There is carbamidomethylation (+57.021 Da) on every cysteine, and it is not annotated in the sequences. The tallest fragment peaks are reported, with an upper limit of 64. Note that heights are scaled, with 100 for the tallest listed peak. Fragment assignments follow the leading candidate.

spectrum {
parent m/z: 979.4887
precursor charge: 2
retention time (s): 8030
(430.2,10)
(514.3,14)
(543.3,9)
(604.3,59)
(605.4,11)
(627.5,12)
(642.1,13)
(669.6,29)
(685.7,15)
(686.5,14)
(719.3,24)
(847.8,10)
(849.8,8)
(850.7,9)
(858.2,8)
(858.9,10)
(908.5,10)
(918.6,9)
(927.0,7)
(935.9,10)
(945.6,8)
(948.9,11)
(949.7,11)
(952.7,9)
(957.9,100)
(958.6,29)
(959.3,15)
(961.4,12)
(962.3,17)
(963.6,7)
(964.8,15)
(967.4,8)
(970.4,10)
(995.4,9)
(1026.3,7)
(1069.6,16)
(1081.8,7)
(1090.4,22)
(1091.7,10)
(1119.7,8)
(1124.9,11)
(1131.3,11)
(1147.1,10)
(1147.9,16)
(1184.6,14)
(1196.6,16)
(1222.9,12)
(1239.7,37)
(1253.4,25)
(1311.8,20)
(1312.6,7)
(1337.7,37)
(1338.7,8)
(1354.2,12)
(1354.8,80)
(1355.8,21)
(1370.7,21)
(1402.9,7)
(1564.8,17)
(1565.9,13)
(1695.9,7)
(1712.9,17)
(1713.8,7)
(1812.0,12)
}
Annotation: 604.3 [y6], 605.4 [y6 iso1], 669.6 [y12²⁺], 719.3 [y7], 858.9 [y15²⁺], 908.5 [y16²⁺], 945.6 [y9-H2O], 963.6 [y9], 967.4 [a8], 970.4 [precursor-H2O²⁺], 995.4 [b8], 1091.7 [b9-NH3], 1119.7 [y10], 1239.7 [b10], 1337.7 [y12], 1338.7 [y12 iso1], 1354.8 [b11], 1355.8 [b11 iso1], 1695.9 [b15-NH3], 1712.9 [b15], 1713.8 [b15 iso1], 1812.0 [b16]
Best hit: (carb)-VVTYDFARLMDGATEVK
Posterior probability: 90%
PTMs: carbamylation on the N-terminus
Monoisotopic mass: 1956.9615 Da
Mass error: +0.7 ppm
Explained intensity: 40%
Bond coverage: 9 of 16
Protein: Isocitrate dehydrogenase [NADP] (icd, P39126)
Protein's organism: Bacillus subtilis
Order not fixed by the main ion series: T3-D5, F6-A7, L9-M10, G12-E15

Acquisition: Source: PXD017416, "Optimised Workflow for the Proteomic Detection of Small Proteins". The biological source of the sample is Bacillus subtilis subsp. subtilis str. 168. Recorded for this sample: strain: 168 trp+; material: cells; extract: Lys-C digest; method: LTQ Orbitrap Elite, CID. The fragments were produced by CID. Expect fragment mass errors of up to 0.5 m/z.